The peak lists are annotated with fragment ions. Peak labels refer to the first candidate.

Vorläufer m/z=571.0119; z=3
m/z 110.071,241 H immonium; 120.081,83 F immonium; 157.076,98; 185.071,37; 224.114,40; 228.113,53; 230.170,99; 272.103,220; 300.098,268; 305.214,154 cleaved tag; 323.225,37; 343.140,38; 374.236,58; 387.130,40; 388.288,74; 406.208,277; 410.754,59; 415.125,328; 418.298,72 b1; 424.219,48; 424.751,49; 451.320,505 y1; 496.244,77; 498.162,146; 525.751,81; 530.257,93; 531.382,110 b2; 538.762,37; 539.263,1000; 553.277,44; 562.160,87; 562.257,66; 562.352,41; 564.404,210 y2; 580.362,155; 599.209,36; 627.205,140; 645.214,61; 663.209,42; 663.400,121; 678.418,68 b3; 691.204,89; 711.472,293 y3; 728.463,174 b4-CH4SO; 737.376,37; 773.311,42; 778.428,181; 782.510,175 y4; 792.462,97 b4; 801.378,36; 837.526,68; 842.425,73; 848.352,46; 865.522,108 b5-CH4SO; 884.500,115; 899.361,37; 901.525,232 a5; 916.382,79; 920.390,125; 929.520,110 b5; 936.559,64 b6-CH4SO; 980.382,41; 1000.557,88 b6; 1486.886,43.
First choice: [+304.2071]-LLM[+15.9949]NHAFIK[+304.2071] (99%)
Modifications: a TMTpro tag on the N-terminus, oxidation on M3 and a TMTpro tag on K9; Molecular formula: C67[13C]14H133N15[15N]4O18S; Calculated monoisotopic mass: 1710.0148 Da; Matched intensity: 35%; Bonds covered: 8 of 8; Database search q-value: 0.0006; Source protein: Dual specificity mitogen-activated protein kinase kinase 2 (Map2k2, Q63932); Location: 363-371; Organism: Mus musculus

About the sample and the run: The analysed material came from Mus musculus. The sample: strain: C57BL/6J; genotype: wild type; mixed in run: ages 6, 15, 24 and 30 months. The digest was prepared with trypsin. Measurements were performed with Orbitrap Fusion Lumos as the instrument.